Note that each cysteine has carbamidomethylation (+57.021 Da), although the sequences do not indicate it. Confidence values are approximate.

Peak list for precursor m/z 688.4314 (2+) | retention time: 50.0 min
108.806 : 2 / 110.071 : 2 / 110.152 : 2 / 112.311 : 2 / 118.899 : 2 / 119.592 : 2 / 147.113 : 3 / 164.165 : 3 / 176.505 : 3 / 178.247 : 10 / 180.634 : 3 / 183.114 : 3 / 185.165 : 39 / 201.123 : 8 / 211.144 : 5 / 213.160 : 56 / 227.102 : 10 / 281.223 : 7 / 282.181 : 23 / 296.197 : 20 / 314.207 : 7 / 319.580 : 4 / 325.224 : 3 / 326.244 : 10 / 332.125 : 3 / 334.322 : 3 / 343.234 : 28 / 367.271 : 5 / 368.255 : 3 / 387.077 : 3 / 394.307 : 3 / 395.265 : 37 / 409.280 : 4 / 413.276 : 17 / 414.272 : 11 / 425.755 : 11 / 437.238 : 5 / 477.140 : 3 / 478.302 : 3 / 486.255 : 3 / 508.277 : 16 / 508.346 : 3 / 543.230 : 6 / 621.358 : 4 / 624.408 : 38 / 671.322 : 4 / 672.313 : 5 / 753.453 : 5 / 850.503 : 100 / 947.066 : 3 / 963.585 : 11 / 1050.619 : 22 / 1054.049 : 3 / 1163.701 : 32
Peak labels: y1 (147.113) | y3 (343.234) | y4 (414.272) | y6 (624.408) | y7 (753.453) | y8 (850.503) | y8^2+ (425.755) | y9 (963.585) | y10 (1050.619) | y11 (1163.701) | b2 (213.160) | b3 (326.244) | b4 (413.276) | y3-H2O (325.224) | b4-H2O (395.265) | b5-H2O (508.346) | a2 (185.165) | int LS-H2O (183.114) | int LS (201.123) | int LP (211.144) | int PE (227.102) | int PLA (282.181) | int LSL-H2O (296.197) | int LSL (314.207) | int LPEP (437.238) | int PLAPV (478.302) | int PEPLA (508.277)
Matches:
  IVLSLPEPLAPVK (99%)
Elemental formula: C66H114N14O17
Calculated mass: 1374.8486 Da
Intensity explained: 85%
Cleavages seen: 9 of 12
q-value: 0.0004
Neutral mass: 1374.848 Da
Stretches of unproven order: I1-V2, P8-L9, P11-V12

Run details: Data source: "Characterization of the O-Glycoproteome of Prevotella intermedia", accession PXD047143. Biological source: Prevotella intermedia ATCC 25611 = DSM 20706. Sample details: strain: ATCC 25611. Protease for the digest: trypsin. Instrument | Orbitrap Fusion Lumos.